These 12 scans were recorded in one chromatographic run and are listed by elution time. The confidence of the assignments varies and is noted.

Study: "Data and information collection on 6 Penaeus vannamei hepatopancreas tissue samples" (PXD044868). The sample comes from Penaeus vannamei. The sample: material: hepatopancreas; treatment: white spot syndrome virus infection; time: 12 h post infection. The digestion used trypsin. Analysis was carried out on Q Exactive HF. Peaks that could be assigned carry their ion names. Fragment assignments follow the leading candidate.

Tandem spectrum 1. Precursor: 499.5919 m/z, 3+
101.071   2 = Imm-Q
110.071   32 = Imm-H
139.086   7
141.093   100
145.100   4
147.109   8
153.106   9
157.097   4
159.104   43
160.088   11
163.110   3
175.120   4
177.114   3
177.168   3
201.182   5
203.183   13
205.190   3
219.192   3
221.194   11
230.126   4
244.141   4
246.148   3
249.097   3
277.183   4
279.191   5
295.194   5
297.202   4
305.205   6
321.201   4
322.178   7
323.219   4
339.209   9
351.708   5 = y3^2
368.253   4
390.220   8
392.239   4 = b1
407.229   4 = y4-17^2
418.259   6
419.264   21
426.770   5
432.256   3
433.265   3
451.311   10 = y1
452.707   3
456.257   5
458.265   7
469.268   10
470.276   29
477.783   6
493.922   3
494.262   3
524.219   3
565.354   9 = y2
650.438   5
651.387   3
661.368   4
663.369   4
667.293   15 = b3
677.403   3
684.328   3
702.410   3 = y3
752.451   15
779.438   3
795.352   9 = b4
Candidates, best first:
1. [iTRAQ8plex]-SC[Carbamidomethyl]DQHNK[iTRAQ8plex] (60%)

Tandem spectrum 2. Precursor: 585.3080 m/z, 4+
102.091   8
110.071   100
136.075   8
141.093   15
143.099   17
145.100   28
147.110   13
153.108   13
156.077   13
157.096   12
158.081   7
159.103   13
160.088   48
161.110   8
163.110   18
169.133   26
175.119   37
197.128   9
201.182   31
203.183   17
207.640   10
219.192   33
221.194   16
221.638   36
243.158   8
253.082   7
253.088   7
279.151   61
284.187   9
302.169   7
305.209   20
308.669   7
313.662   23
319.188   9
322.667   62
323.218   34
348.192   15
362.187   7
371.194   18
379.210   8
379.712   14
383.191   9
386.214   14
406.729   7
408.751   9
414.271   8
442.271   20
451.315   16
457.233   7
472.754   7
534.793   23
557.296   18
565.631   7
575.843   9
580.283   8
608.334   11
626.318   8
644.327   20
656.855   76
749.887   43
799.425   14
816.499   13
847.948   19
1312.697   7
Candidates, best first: no reliable match

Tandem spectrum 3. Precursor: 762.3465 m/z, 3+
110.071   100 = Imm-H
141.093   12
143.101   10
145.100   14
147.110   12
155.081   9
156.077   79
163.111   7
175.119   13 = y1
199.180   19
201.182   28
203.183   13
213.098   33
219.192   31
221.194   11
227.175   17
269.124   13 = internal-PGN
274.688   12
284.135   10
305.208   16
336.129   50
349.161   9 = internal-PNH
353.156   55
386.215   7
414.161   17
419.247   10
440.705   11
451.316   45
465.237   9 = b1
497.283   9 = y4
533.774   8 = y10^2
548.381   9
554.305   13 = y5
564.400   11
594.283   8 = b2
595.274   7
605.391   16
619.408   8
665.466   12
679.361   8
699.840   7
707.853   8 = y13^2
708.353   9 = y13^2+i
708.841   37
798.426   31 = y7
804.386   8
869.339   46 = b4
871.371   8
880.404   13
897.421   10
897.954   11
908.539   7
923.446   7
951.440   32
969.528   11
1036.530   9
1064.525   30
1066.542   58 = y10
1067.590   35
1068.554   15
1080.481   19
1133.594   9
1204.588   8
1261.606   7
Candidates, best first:
1. [iTRAQ8plex]-C[Carbamidomethyl]EC[Carbamidomethyl]DPNHPGNPFGPPQR selected as M+2 (75%)
2. [iTRAQ8plex]-C[Carbamidomethyl]EC[Carbamidomethyl]DPN[Deamidated]HPGNPFGPPQR selected as M+1 (20%)

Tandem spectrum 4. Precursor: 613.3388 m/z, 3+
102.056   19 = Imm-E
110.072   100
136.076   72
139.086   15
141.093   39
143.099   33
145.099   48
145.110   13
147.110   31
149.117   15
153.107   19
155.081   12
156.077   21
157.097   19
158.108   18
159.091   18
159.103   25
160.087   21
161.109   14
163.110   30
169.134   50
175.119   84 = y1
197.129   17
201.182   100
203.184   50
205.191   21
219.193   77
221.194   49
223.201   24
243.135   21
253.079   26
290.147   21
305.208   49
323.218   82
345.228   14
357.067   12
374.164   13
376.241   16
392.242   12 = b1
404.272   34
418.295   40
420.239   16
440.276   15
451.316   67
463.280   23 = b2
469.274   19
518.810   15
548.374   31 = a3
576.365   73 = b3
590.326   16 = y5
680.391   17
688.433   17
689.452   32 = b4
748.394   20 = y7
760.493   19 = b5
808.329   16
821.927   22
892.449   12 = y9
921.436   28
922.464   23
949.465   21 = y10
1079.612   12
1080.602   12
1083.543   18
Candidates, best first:
1. [iTRAQ8plex]-SALLAEGGSGTSVTQR (99%)

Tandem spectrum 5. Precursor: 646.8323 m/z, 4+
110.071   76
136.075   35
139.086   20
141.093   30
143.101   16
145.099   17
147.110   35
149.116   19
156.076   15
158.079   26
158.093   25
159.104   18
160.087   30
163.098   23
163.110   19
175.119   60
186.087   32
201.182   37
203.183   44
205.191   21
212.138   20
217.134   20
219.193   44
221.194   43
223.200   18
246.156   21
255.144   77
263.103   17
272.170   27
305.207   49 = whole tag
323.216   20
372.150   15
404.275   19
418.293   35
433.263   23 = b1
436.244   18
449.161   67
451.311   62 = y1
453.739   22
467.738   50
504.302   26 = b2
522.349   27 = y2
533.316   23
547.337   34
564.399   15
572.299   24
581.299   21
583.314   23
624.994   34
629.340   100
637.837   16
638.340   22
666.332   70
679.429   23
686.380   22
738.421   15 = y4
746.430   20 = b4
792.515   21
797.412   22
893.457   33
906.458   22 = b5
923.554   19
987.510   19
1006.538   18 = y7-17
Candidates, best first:
1. [iTRAQ8plex]-QAIEC[Carbamidomethyl]PFPEGQDVASEAK[iTRAQ8plex] (90%)

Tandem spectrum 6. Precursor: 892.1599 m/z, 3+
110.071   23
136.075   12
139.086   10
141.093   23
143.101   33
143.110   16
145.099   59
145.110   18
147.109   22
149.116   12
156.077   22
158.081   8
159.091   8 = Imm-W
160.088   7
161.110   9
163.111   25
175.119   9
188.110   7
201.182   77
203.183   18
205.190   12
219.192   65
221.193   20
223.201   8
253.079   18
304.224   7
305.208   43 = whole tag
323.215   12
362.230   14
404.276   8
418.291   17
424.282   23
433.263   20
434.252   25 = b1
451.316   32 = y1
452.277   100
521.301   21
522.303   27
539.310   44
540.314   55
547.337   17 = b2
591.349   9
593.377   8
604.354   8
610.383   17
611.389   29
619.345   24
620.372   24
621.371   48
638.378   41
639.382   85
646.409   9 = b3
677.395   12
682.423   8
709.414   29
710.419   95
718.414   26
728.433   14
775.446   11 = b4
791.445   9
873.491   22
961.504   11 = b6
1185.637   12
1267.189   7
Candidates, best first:
1. [iTRAQ8plex]-ELVEADLTK[iTRAQ8plex]EEGWDK[iTRAQ8plex] (55%)

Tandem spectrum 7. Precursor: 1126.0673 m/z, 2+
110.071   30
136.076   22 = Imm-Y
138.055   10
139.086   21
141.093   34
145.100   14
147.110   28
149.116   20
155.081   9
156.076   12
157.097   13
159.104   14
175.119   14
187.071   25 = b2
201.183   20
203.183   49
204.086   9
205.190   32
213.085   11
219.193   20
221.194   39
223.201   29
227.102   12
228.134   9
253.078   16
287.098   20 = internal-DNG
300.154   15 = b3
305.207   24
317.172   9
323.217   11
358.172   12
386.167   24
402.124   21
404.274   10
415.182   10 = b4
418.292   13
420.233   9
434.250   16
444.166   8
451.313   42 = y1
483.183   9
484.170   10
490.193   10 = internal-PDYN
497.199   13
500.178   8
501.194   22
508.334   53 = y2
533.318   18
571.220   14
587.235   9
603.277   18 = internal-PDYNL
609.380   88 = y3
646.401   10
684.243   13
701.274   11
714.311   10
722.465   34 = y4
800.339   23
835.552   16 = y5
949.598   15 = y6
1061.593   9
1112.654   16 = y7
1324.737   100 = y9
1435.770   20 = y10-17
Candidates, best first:
1. DALDNGNVQPDYNLITGK[iTRAQ8plex] (90%)

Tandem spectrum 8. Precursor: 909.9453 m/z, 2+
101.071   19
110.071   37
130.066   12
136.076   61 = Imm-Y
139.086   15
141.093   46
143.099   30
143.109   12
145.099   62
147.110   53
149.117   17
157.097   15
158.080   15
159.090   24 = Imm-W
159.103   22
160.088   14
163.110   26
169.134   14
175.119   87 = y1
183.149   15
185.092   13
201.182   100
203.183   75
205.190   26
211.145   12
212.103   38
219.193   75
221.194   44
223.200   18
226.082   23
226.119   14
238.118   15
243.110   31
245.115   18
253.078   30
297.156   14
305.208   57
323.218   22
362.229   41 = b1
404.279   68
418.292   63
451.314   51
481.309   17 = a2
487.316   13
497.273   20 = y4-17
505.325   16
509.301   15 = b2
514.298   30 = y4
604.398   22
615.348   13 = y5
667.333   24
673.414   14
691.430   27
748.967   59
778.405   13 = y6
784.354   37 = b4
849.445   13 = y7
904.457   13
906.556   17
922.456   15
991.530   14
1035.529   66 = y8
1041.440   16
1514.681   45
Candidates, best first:
1. [iTRAQ8plex]-GFC[Carbamidomethyl]DWAYTPLER (99%)

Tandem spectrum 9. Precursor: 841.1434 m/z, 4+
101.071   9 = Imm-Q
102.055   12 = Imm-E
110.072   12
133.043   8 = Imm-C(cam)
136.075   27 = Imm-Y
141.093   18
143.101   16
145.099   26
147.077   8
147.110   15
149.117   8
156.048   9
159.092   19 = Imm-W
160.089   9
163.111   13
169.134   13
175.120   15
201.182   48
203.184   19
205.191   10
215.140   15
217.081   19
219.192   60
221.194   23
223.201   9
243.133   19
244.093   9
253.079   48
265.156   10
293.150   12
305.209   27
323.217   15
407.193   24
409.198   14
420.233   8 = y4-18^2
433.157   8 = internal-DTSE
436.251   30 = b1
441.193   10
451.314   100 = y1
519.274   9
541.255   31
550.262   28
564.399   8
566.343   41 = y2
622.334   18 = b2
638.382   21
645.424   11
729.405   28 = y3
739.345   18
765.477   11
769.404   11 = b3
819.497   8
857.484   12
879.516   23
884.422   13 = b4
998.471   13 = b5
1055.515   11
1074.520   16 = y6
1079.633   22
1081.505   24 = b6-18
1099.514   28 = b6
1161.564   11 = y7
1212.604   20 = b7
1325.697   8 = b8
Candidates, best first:
1. [iTRAQ8plex]-MWFDNTIIEADTSEDQSGC[Carbamidomethyl]QYDK[iTRAQ8plex] (99%)

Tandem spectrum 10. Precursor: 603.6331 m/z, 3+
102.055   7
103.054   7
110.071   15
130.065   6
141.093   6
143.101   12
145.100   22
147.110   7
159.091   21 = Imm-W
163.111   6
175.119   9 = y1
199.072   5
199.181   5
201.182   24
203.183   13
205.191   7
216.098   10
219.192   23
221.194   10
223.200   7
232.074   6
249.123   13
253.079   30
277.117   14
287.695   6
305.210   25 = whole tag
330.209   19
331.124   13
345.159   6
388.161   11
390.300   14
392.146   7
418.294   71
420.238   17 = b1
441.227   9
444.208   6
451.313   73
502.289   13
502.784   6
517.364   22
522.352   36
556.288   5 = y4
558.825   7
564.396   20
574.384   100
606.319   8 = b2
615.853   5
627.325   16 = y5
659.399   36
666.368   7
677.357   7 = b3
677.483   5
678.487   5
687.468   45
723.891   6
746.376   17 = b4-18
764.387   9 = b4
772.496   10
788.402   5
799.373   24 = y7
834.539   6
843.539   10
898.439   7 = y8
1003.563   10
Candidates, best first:
1. [iTRAQ8plex]-DWASFVGN[Deamidated]AAYFR (90%)

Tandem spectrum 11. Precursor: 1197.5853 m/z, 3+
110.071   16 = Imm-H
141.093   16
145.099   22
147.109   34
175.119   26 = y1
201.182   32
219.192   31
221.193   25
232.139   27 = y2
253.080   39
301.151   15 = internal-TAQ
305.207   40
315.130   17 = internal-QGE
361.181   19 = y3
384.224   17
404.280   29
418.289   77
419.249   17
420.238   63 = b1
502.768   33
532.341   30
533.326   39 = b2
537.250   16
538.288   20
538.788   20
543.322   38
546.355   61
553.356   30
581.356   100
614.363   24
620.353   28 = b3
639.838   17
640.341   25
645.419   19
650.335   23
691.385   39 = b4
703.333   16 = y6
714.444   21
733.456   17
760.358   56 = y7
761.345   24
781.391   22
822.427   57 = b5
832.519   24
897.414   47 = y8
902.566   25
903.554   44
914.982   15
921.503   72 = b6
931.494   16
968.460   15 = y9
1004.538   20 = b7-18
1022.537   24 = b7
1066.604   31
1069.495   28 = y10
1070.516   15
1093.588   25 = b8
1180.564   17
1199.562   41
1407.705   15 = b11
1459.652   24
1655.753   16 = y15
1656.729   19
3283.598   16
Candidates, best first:
1. [iTRAQ8plex]-DLSAMVTAQGEVIDSIEDNVETAHGNVEEGR selected as M+1 (90%)
2. [iTRAQ8plex]-DLSAMVTAQGEVIDSIEDN[Deamidated]VETAHGNVEEGR (10%)

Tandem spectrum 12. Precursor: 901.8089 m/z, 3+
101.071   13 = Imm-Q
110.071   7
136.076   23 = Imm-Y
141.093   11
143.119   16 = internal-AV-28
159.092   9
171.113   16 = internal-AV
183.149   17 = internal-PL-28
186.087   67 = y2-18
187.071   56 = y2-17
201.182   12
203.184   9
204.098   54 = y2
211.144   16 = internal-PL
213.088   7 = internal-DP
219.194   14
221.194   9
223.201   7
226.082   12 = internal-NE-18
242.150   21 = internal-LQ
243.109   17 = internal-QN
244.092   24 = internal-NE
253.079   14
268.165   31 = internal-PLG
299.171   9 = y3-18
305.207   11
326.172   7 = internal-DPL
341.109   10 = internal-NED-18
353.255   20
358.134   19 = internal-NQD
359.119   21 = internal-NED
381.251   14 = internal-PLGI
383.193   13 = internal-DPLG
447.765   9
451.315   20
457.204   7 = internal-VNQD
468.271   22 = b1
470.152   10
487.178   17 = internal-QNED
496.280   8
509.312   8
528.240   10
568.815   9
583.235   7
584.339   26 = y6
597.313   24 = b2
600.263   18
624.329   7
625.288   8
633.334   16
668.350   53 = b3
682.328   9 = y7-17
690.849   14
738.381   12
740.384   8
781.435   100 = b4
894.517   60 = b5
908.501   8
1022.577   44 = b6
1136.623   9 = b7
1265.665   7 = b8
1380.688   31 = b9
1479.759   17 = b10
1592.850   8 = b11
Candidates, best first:
1. [iTRAQ8plex]-YEAILQNEDVIAVNQDPLGIQG (99%)